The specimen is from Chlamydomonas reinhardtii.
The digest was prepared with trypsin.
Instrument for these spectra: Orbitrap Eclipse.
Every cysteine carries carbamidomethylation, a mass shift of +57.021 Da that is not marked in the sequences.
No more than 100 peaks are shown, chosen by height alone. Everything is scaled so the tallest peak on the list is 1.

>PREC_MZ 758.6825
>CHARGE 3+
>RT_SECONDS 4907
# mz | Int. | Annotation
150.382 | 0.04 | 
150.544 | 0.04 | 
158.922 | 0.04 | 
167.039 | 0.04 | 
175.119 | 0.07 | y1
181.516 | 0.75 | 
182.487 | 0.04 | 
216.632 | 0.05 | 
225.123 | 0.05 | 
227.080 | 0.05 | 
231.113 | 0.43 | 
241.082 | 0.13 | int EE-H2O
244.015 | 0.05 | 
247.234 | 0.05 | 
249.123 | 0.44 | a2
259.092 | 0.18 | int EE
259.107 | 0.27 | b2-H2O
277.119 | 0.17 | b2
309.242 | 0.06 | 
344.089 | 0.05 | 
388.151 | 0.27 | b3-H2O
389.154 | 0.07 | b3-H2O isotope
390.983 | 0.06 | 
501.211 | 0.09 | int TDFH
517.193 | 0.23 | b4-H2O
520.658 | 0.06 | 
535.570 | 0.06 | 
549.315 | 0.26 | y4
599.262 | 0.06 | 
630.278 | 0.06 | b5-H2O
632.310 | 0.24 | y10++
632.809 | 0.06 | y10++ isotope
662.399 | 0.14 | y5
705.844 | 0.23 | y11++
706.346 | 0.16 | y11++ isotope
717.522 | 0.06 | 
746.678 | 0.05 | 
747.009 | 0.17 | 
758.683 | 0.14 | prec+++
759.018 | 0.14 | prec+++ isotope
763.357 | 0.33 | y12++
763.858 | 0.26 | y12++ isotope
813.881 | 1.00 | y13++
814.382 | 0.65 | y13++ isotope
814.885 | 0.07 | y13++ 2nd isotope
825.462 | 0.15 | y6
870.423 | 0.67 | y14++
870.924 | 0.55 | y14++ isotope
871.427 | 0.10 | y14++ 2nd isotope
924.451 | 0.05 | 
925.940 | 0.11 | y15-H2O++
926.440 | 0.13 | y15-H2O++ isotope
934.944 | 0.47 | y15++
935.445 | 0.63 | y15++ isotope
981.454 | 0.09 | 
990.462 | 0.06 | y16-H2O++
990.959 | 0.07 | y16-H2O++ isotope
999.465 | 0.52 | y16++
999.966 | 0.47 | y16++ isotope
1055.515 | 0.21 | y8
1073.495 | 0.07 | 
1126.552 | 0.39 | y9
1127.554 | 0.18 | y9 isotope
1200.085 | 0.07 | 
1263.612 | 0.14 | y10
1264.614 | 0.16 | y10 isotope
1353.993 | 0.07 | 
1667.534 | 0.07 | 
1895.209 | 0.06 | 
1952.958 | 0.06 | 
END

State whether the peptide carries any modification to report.
Nope.

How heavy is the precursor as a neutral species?
The expression (m/z − 1.00728) × 3 evaluates to 2273.026 Da.

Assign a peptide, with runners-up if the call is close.
EFEELTDFHADDYINFLR - very high

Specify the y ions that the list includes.
y1, y4, y5, y6, y8, y9, y10, y11, y12, y13, y14, y15 and y16.

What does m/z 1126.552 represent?
Peak m/z 1126.552 -> y9: the last 9 residues (ADDYINFLR), charge 1+.

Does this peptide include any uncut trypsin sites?
None were missed.

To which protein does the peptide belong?
histone deacetylase (CHLRE_09g387393v5, A0A2K3DDU4), residues 57 to 74.